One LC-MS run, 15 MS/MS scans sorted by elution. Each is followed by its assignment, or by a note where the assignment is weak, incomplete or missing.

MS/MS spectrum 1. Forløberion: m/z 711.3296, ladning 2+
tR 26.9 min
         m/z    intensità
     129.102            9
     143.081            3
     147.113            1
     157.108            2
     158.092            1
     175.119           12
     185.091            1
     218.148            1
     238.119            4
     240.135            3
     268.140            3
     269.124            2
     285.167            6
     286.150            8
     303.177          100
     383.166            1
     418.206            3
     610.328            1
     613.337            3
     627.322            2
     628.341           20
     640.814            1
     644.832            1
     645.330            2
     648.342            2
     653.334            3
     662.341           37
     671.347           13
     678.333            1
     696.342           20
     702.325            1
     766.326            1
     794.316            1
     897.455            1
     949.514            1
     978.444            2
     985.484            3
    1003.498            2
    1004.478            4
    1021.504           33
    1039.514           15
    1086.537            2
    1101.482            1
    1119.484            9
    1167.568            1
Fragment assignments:
* 175.119 = y1+
* 303.177 = y2+
* 418.206 = y3+
* 628.341 = y5+
* 143.081 = b2+
* 627.322 = b7+
* 794.316 = b8+
* 1119.484 = b11+
* 157.108 = y1-H2O+
* 158.092 = y1-NH3+
* 285.167 = y2-H2O+
* 286.150 = y2-NH3+
* 610.328 = y5-H2O+
* 696.342 = b8-H3PO4+
* 1021.504 = b11-H3PO4+
* 766.326 = a8+
* 662.341 = parent-H3PO4++
* 702.325 = parent-H2O++
Candidate peptides:
#1 AASSGPRS(ph)PLDQR: near certain
Chemical formula: C54H93N20O23P

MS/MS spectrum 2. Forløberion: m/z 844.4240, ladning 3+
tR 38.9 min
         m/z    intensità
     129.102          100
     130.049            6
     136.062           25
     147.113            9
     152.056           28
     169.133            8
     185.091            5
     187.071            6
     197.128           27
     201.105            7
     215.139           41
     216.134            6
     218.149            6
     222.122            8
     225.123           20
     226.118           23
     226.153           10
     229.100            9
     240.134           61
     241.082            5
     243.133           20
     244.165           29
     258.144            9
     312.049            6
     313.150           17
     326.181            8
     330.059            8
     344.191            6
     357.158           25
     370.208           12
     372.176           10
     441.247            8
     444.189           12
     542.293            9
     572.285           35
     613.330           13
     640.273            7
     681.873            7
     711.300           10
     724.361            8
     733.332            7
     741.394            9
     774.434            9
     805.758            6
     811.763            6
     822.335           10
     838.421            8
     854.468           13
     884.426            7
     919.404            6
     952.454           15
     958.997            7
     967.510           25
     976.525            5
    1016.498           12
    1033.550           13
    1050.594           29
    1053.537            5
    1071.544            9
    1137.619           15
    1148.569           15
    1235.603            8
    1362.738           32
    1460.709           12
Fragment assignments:
* 147.113 = y1+
* 244.165 = y2+
* 640.273 = y6+
* 711.300 = y7+
* 952.454 = y9+
* 1148.569 = y11+
* 1235.603 = y12+
* 1460.709 = y14+
* 838.421 = y16++
* 1016.498 = y19++
* 243.133 = b2+
* 372.176 = b3+
* 1071.544 = b9+
* 129.102 = y1-H2O+
* 226.153 = y2-H2O+
* 370.208 = y4-H3PO4+
* 441.247 = y5-H3PO4+
* 542.293 = y6-H3PO4+
* 613.330 = y7-H3PO4+
* 741.394 = y8-H3PO4+
* 822.335 = y8-NH3+
* 854.468 = y9-H3PO4+
* 1050.594 = y11-H3PO4+
* 1137.619 = y12-H3PO4+
* 1362.738 = y14-H3PO4+
* 681.873 = y14-H3PO4++
* 967.510 = y19-H3PO4++
* 225.123 = b2-H2O+
* 1053.537 = b9-H2O+
* 215.139 = a2+
* 811.763 = parent-H3PO4+++
* 169.133 = internal PV-CO
* 185.091 = internal SP
* 197.128 = internal PV
* 201.105 = internal PM-CO
* 216.134 = internal SK
* 226.118 = internal PQ
* 229.100 = internal PM
* 240.134 = internal EK-H2O
* 258.144 = internal EK
* 313.150 = internal PQS
* 326.181 = internal QSK-H2O
* 344.191 = internal QSK
* 357.158 = internal PMQ
* 444.189 = internal PMQS
* 572.285 = internal PMQSK
Candidate peptides:
#1 ELEKPMQSKPQSPVIQATAGS(ph)PK: near certain
Chemical formula: C106H180N29O38PS

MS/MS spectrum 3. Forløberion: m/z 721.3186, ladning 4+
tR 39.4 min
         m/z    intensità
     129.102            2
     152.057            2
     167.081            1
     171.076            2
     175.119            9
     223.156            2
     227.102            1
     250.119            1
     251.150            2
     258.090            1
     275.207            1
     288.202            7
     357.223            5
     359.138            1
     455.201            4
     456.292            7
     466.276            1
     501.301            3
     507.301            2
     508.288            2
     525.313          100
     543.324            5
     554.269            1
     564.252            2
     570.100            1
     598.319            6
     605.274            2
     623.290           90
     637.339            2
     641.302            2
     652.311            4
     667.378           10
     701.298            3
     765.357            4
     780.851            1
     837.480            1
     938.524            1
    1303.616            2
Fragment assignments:
* 275.207 = y2+
* 501.301 = y4+
* 765.357 = y6+
* 251.150 = b2+
* 508.288 = b4+
* 701.298 = b11++
* 129.102 = y1-H2O+
* 667.378 = y6-H3PO4+
* 837.480 = y8-H3PO4+
* 938.524 = y9-H3PO4+
* 1303.616 = b11-H3PO4+
* 652.311 = b11-H3PO4++
* 780.851 = b13-H3PO4++
* 223.156 = a2+
Candidate peptides:
#1 HIKEEPLS(ph)EEEPC(cam)TSTAVPS(ph)PEKK: very likely
Chemical formula: C116H190N30O49P2S

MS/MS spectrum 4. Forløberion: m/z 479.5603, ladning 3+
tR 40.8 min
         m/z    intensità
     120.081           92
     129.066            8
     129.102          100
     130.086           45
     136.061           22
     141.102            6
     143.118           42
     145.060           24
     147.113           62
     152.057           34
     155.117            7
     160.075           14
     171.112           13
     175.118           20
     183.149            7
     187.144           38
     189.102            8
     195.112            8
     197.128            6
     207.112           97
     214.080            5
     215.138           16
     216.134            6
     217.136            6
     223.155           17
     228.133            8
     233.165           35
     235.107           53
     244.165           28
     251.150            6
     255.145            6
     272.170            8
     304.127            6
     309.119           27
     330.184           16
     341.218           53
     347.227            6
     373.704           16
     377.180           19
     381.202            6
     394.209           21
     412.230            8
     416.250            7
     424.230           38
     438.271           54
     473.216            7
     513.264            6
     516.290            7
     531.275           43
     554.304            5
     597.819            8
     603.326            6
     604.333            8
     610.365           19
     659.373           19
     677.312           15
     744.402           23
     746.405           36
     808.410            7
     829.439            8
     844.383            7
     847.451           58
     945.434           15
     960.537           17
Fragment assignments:
* 147.113 = y1+
* 347.227 = y3+
* 844.383 = y7+
* 945.434 = y8+
* 473.216 = y8++
* 145.060 = b2+
* 808.410 = b8+
* 129.102 = y1-H2O+
* 130.086 = y1-NH3+
* 416.250 = y4-H3PO4+
* 531.275 = y5-H3PO4+
* 659.373 = y6-H3PO4+
* 330.184 = y6-H3PO4++
* 746.405 = y7-H3PO4+
* 373.704 = y7-H3PO4++
* 847.451 = y8-H3PO4+
* 424.230 = y8-H3PO4++
* 960.537 = y9-H3PO4+
* 554.304 = y10-H3PO4++
* 597.819 = y11-H3PO4++
* 214.080 = b3-H2O+
* 120.081 = Imm-F
Candidate peptides:
#1 GSSFLTSKDS(ph)SLK: very likely
#2 GSSFLTSKDSS(ph)LK: long shot
Chemical formula: C58H98N15O25P

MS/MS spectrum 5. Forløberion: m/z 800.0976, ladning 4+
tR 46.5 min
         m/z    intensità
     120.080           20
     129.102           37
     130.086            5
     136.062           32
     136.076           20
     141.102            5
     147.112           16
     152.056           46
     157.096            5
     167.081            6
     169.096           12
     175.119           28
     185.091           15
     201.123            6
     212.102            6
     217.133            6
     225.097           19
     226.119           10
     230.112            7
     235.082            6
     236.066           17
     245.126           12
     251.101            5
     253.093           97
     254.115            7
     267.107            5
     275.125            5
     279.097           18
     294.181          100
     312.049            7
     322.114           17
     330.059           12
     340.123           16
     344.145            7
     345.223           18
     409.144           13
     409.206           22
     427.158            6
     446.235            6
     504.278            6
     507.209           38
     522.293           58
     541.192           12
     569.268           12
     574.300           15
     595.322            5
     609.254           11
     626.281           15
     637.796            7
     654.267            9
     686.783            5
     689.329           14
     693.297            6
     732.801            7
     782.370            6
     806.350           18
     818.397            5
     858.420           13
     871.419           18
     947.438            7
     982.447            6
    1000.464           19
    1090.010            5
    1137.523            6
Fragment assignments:
* 175.119 = y1+
* 345.223 = y3+
* 574.300 = y5+
* 689.329 = y6+
* 686.783 = y11++
* 982.447 = y26+++
* 253.093 = b2+
* 340.123 = b3+
* 427.158 = b4+
* 871.419 = y8-H3PO4+
* 1000.464 = y9-H3PO4+
* 1137.523 = y10-H3PO4+
* 569.268 = y10-H3PO4++
* 609.254 = y10-H2O++
* 637.796 = y11-H3PO4++
* 1090.010 = y20-H3PO4++
* 235.082 = b2-H2O+
* 322.114 = b3-H2O+
* 409.144 = b4-H2O+
* 225.097 = a2+
* 120.080 = Imm-F
* 136.076 = Imm-Y
Candidate peptides:
#1 DHSSPFYSPSHNGLLADHHES(ph)LDNDVAR: very likely
Chemical formula: C133H194N41O50P

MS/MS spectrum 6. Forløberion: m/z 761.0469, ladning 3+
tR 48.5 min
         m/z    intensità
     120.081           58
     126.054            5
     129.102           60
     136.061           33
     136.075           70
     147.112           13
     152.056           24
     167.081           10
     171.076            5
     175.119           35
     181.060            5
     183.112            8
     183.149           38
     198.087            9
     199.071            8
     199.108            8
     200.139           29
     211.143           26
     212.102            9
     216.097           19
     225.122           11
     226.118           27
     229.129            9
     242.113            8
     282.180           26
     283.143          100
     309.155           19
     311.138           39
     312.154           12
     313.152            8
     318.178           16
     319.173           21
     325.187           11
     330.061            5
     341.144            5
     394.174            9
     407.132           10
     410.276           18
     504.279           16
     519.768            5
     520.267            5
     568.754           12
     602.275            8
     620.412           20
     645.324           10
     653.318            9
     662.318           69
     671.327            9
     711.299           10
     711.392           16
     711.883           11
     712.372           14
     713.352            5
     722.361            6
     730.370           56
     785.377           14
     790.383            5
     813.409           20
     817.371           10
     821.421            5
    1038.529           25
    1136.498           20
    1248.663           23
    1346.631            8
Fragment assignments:
* 147.112 = y1+
* 318.178 = y3+
* 504.279 = y5+
* 730.370 = y7+
* 1136.498 = y10+
* 568.754 = y10++
* 1346.631 = y12+
* 311.138 = b2+
* 129.102 = y1-H2O+
* 712.372 = y7-H2O+
* 713.352 = y7-NH3+
* 813.409 = y8-H3PO4+
* 1038.529 = y10-H3PO4+
* 519.768 = y10-H3PO4++
* 1248.663 = y12-H3PO4+
* 821.421 = y15-NH3++
* 394.174 = b3-H2O+
* 790.383 = b7-NH3+
* 283.143 = a2+
* 183.149 = internal PI-CO
* 198.087 = internal TN-H2O
* 200.139 = internal AK
* 211.143 = internal PI
* 212.102 = internal NP
* 216.097 = internal TN
* 226.118 = internal PQ
* 282.180 = internal PIA
* 313.152 = internal TNP
* 325.187 = internal NPI
* 407.132 = internal PQT(ph)
* 410.276 = internal PIAK
* 620.412 = internal PIAKPI
* 120.081 = Imm-F
* 136.075 = Imm-Y
* 520.267 = y10-H3PO4++ 13C
Candidate peptides:
#1 FYTNPIAKPIPQT(ph)PESVGNK: very likely
Chemical formula: C101H158N25O33P

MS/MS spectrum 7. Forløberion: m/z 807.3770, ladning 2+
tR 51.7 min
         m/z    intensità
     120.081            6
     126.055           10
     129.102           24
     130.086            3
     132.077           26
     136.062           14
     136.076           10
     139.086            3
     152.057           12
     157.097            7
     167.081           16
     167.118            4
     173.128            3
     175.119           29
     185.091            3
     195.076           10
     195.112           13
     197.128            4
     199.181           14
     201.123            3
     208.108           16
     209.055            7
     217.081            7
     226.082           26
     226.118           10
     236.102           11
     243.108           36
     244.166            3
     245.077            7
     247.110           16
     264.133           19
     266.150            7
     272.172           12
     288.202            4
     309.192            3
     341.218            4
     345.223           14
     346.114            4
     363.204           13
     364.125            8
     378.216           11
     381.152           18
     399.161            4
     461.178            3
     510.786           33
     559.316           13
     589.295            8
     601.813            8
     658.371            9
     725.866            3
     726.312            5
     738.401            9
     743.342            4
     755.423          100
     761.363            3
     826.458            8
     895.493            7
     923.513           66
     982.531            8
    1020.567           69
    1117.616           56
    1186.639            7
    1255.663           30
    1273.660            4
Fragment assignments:
* 175.119 = y1+
* 288.202 = y2+
* 658.371 = y5+
* 755.423 = y6+
* 826.458 = y7+
* 923.513 = y8+
* 1020.567 = y9+
* 510.786 = y9++
* 1117.616 = y10+
* 559.316 = y10++
* 243.108 = b2+
* 738.401 = y6-NH3+
* 1186.639 = y11-H3PO4+
* 1273.660 = y12-H3PO4+
* 226.082 = b2-NH3+
* 399.161 = b4-H3PO4+
* 761.363 = b8-H3PO4+
* 167.118 = internal PP-CO
* 195.112 = internal PP
* 266.150 = internal PPA
* 363.204 = internal PPPA
Candidate peptides:
#1 NQSS(ph)PPPAPPLC(cam)LR: likely
#2 NQS(ph)SPPPAPPLC(cam)LR: long shot

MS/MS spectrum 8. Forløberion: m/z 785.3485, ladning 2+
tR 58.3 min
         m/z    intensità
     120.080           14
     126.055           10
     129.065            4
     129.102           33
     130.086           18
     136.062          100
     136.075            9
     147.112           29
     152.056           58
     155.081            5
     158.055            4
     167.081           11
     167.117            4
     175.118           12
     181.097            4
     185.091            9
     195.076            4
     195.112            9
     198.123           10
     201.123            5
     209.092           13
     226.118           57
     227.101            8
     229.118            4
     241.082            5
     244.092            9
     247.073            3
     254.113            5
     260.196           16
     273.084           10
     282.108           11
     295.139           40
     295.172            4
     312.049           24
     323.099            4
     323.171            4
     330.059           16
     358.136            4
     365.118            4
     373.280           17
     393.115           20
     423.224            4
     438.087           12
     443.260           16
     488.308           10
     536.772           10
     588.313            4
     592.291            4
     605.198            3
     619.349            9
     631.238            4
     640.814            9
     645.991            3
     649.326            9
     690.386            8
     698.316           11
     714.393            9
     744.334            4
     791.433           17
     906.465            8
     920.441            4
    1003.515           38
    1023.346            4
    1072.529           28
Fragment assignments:
* 147.112 = y1+
* 260.196 = y2+
* 373.280 = y3+
* 488.308 = y4+
* 619.349 = y5+
* 690.386 = y6+
* 791.433 = y7+
* 906.465 = y8+
* 1003.515 = y9+
* 698.316 = y12++
* 129.102 = y1-H2O+
* 130.086 = y1-NH3+
* 1072.529 = y10-H3PO4+
* 536.772 = y10-H3PO4++
* 649.326 = y12-H3PO4++
* 254.113 = b3-H2O+
* 393.115 = internal PQS(ph)
* 605.198 = internal PQS(ph)PD
* 631.238 = internal PDTAMD
Candidate peptides:
#1 SSPQS(ph)PDTAMDLLK: near certain
Chemical formula: C62H105N16O27PS

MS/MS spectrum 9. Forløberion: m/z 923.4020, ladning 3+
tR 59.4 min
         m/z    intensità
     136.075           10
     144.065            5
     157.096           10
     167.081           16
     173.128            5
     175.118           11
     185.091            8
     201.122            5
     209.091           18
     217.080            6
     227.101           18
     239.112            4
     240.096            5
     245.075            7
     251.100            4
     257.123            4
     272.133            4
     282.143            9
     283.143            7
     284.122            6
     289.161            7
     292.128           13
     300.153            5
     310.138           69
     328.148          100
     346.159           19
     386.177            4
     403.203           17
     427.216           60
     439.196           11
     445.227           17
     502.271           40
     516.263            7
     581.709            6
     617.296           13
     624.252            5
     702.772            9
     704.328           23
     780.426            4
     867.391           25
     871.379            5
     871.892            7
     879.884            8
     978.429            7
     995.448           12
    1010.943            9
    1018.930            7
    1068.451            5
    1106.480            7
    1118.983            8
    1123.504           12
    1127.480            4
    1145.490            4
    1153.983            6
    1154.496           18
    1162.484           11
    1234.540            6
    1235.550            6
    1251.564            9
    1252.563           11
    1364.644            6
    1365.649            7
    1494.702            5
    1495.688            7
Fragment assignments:
* 175.118 = y1+
* 289.161 = y2+
* 403.203 = y3+
* 502.271 = y4+
* 617.296 = y5+
* 704.328 = y6+
* 867.391 = y7+
* 995.448 = y8+
* 1123.504 = y9+
* 1251.564 = y10+
* 1364.644 = y11+
* 272.133 = y2-NH3+
* 386.177 = y3-NH3+
* 978.429 = y8-NH3+
* 1106.480 = y9-NH3+
* 1234.540 = y10-NH3+
* 185.091 = b2-H3PO4+
* 136.075 = Imm-Y
* 1235.550 = y10-NH3+ 13C
* 1252.563 = y10+ 13C
* 1365.649 = y11+ 13C
Candidate peptides:
#1 TT(ph)TVATDYDNIEIQQQYSDVNNR: long shot
#2 T(ph)TTVATDYDNIEIQQQYSDVNNR: long shot
#3 TTT(ph)VATDYDNIEIQQQYSDVNNR: long shot
#4 TTTVATDY(ph)DNIEIQQQYSDVNNR: long shot

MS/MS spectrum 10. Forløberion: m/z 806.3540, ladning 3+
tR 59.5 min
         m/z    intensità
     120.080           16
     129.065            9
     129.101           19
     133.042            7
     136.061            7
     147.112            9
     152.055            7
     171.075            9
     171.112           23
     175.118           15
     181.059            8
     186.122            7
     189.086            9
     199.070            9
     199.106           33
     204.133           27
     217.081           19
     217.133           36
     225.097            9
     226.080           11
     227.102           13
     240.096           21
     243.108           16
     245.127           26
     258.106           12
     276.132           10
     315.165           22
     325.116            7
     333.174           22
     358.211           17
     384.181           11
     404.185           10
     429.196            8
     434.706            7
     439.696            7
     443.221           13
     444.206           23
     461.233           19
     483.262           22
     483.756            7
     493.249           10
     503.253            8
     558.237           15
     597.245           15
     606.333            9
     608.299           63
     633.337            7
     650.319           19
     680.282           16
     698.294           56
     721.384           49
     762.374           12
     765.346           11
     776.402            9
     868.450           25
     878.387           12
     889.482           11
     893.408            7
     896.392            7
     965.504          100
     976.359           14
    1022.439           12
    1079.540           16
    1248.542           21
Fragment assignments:
* 147.112 = y1+
* 204.133 = y2+
* 333.174 = y3+
* 461.233 = y4+
* 608.299 = y5+
* 721.384 = y6+
* 868.450 = y7+
* 965.504 = y8+
* 1079.540 = y9+
* 199.106 = b2+
* 429.196 = b4+
* 558.237 = b5+
* 129.101 = y1-H2O+
* 186.122 = y2-H2O+
* 315.165 = y3-H2O+
* 443.221 = y4-H2O+
* 444.206 = y4-NH3+
* 597.245 = b6-H2O+
* 698.294 = b7-H3PO4+
* 896.392 = b9-H3PO4+
* 976.359 = b9-H2O+
* 171.112 = a2+
* 171.075 = internal TS-H2O
* 189.086 = internal TS
* 199.070 = internal SE-H2O
* 217.081 = internal SE
* 217.133 = internal PF-CO
* 240.096 = internal EQ-H2O
* 243.108 = internal QN
* 245.127 = internal PF
* 258.106 = internal EQ
* 276.132 = internal FQ
* 358.211 = internal PFL
* 633.337 = internal PFLFQ
* 762.374 = internal PFLFQE
* 120.080 = Imm-F
Candidate peptides:
#1 TPTEEGT(ph)PTSEQNPFLFQEGK: very likely
#2 TPTEEGTPTS(ph)EQNPFLFQEGK: long shot
Chemical formula: C102H154N25O41P

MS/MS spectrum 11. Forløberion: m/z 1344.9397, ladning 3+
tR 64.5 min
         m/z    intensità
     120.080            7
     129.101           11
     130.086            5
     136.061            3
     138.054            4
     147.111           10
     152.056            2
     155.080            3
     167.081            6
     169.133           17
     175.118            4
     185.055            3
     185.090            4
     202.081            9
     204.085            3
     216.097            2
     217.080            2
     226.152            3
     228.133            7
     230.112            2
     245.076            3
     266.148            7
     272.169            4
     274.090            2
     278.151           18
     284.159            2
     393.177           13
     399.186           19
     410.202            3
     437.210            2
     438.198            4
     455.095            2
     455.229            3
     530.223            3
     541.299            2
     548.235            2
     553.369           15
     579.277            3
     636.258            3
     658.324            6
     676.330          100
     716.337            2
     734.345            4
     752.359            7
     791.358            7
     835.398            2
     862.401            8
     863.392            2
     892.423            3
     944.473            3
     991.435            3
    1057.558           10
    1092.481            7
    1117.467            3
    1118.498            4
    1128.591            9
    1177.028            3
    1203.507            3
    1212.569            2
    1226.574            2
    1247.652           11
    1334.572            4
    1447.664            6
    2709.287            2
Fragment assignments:
* 147.111 = y1+
* 278.151 = y2+
* 393.177 = y3+
* 579.277 = y5+
* 676.330 = y6+
* 791.358 = y7+
* 991.435 = y9+
* 1092.481 = y10+
* 1334.572 = y12+
* 1447.664 = y13+
* 202.081 = b2+
* 129.101 = y1-H2O+
* 130.086 = y1-NH3+
* 658.324 = y6-H2O+
* 1203.507 = y11-NH3+
* 185.055 = b2-NH3+
* 437.210 = b5-H2O+
* 438.198 = b5-NH3+
* 752.359 = b8-H2O+
* 155.080 = internal GP
* 167.081 = internal PS-H2O
* 185.090 = internal PS
* 216.097 = internal NT
* 217.080 = internal SE
* 228.133 = internal LN
* 230.112 = internal QT
* 266.148 = internal PVS-H2O
* 284.159 = internal PVS
* 399.186 = internal DPSV
* 530.223 = internal PSVDM
* 120.080 = Imm-F
Candidate peptides:
#1 NSGPVSEVNTGFS(ph)PEVKEELNGSFLNQTEADPSVDMK: toss-up
#2 NSGPVS(ph)EVNTGFSPEVKEELNGSFLNQTEADPSVDMK: long shot
#3 NSGPVSEVNTGFSPEVKEELNGS(ph)FLNQTEADPSVDMK: long shot
#4 NSGPVSEVNT(ph)GFSPEVKEELNGSFLNQTEADPSVDMK: long shot

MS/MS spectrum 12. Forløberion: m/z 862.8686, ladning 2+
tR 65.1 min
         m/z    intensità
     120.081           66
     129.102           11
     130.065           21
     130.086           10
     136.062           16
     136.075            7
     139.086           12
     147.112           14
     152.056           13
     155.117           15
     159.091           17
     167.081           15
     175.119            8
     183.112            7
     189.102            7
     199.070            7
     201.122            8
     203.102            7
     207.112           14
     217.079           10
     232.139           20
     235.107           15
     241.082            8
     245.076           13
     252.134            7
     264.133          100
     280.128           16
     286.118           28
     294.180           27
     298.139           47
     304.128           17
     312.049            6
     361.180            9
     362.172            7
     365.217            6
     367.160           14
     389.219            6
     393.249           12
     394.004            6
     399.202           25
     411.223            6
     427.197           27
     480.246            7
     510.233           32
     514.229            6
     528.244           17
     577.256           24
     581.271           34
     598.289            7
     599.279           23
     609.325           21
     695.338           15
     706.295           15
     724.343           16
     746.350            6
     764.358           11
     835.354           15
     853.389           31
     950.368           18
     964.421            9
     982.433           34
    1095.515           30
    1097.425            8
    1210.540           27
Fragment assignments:
* 147.112 = y1+
* 294.180 = y2+
* 393.249 = y3+
* 609.325 = y5+
* 724.343 = y6+
* 853.389 = y7+
* 427.197 = y7++
* 982.433 = y8+
* 1095.515 = y9+
* 1210.540 = y10+
* 235.107 = b2+
* 129.102 = y1-H2O+
* 130.086 = y1-NH3+
* 964.421 = y8-H2O+
* 304.128 = b3-H3PO4+
* 207.112 = a2+
* 120.081 = Imm-F
Candidate peptides:
#1 FSS(ph)LDLEEDSEVFK: very likely
#2 FS(ph)SLDLEEDSEVFK: long shot
Chemical formula: C73H110N15O31P

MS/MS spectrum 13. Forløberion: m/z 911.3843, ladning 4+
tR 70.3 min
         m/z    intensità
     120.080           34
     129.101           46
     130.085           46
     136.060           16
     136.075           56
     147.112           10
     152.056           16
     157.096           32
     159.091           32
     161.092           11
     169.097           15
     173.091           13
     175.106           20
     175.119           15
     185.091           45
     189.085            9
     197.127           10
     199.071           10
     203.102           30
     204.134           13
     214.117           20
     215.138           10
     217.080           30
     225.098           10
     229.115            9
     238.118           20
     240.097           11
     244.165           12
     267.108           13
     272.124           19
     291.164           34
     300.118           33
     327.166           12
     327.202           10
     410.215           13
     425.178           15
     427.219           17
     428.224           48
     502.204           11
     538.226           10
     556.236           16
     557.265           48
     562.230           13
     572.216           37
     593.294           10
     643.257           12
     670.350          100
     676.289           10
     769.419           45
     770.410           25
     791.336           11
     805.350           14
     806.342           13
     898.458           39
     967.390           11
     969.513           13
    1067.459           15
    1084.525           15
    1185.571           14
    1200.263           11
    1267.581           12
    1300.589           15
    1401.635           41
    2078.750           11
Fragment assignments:
* 147.112 = y1+
* 204.134 = y2+
* 291.164 = y3+
* 428.224 = y4+
* 557.265 = y5+
* 670.350 = y6+
* 769.419 = y7+
* 898.458 = y8+
* 1084.525 = y10+
* 1185.571 = y11+
* 593.294 = y11++
* 1300.589 = y12+
* 1401.635 = y13+
* 203.102 = b2+
* 129.101 = y1-H2O+
* 130.085 = y1-NH3+
* 410.215 = y4-H2O+
* 327.166 = y6-NH3++
* 185.091 = b2-H2O+
* 272.124 = b3-H2O+
* 175.106 = a2+
* 161.092 = internal TS-CO
* 169.097 = internal PA
* 189.085 = internal TS
* 199.071 = internal TD-H2O
* 217.080 = internal TD
* 225.098 = internal HS
* 229.115 = internal EV
* 267.108 = internal EH
* 562.230 = internal PDWY
* 805.350 = internal PDWYKD
* 120.080 = Imm-F
* 136.075 = Imm-Y
* 159.091 = Imm-W
Candidate peptides:
#1 TTSTSNPS(ph)S(ph)PAPDWYKDFVTDTDAEVLEHSGK: long shot
#2 TTSTSNPSS(ph)PAPDWY(ph)KDFVTDTDAEVLEHSGK: long shot
#3 TTSTS(ph)NPSS(ph)PAPDWYKDFVTDTDAEVLEHSGK: long shot
#4 TTS(ph)TSNPSS(ph)PAPDWYKDFVTDTDAEVLEHSGK: long shot

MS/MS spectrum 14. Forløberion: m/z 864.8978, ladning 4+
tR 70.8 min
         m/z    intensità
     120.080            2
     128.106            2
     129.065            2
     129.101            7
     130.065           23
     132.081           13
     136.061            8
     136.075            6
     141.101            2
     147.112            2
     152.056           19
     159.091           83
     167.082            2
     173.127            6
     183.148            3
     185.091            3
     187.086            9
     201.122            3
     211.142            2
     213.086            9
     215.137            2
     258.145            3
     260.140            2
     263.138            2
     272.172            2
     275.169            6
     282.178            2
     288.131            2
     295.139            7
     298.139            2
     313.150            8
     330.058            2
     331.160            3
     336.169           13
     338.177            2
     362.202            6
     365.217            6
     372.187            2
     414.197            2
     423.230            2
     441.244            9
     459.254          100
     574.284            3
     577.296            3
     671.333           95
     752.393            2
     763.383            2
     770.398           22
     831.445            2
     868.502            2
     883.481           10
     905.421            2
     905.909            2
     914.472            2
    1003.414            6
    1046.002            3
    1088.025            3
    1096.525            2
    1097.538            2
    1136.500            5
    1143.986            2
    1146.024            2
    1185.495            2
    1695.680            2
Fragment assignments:
* 147.112 = y1+
* 275.169 = y2+
* 362.202 = y3+
* 459.254 = y4+
* 574.284 = y5+
* 671.333 = y6+
* 336.169 = y6++
* 770.398 = y7+
* 883.481 = y8+
* 201.122 = b2+
* 129.101 = y1-H2O+
* 258.145 = y2-NH3+
* 441.244 = y4-H2O+
* 752.393 = y7-H2O+
* 298.139 = b3-H2O+
* 1003.414 = b18-NH3++
* 1185.495 = b21-H2O++
* 173.127 = a2+
* 167.082 = internal PS-H2O
* 183.148 = internal PI-CO
* 185.091 = internal PS
* 211.142 = internal PI
* 213.086 = internal PD
* 282.178 = internal PIA
* 295.139 = internal PSQ-H2O
* 313.150 = internal PSQ
* 136.075 = Imm-Y
* 159.091 = Imm-W
Candidate peptides:
#1 VTDS(ph)GSSEEKLYSLHPDPIAT(ph)WLVPDPSQK: long shot
#2 VTDSGS(ph)SEEKLYSLHPDPIAT(ph)WLVPDPSQK: long shot
#3 VTDSGSS(ph)EEKLYSLHPDPIAT(ph)WLVPDPSQK: long shot
#4 VTDS(ph)GSSEEKLYS(ph)LHPDPIATWLVPDPSQK: long shot

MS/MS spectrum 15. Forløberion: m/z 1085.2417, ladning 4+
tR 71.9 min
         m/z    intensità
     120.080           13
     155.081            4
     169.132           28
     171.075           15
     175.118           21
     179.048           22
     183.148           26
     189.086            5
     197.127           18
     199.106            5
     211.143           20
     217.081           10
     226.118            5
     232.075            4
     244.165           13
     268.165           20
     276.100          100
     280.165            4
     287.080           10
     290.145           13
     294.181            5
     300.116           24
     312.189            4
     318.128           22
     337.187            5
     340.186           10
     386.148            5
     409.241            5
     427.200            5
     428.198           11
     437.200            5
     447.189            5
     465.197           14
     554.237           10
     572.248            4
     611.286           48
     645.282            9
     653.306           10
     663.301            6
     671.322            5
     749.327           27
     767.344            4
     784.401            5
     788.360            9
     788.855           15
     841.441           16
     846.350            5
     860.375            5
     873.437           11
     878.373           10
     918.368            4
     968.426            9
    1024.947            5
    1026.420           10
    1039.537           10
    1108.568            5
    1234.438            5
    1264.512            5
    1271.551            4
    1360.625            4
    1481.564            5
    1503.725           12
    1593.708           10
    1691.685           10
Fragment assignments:
* 175.118 = y1+
* 290.145 = y2+
* 427.200 = y3+
* 611.286 = y5+
* 1481.564 = y12+
* 1691.685 = y14+
* 846.350 = y14++
* 918.368 = y16++
* 1026.420 = y18++
* 189.086 = b2+
* 318.128 = b3+
* 465.197 = b4+
* 663.301 = b6+
* 873.437 = b8+
* 1503.725 = b14+
* 767.344 = y7-H3PO4+
* 1234.438 = y10-NH3+
* 1593.708 = y14-H3PO4+
* 171.075 = b2-H2O+
* 300.116 = b3-H2O+
* 447.189 = b4-H2O+
* 645.282 = b6-H2O+
* 437.200 = a4+
* 268.165 = internal GPL
* 294.181 = internal TPL-H2O
* 312.189 = internal TPL
* 340.186 = internal PLE
* 409.241 = internal PTPL
* 428.198 = internal PVAC(cam)
* 572.248 = internal PVAC(cam)GS
* 120.080 = Imm-F
Candidate peptides:
#1 TSEFPTPLFSGPLEPVAC(cam)GSVISEGSPLTEQEESS(ph)PSHDR: likely
#2 TSEFPTPLFSGPLEPVAC(cam)GSVISEGSPLTEQEES(ph)SPSHDR: long shot

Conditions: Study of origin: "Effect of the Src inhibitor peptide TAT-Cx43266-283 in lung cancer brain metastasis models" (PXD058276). Sample: Mus musculus. Enzyme used for proteolysis: trypsin. The peptides were measured on Q Exactive.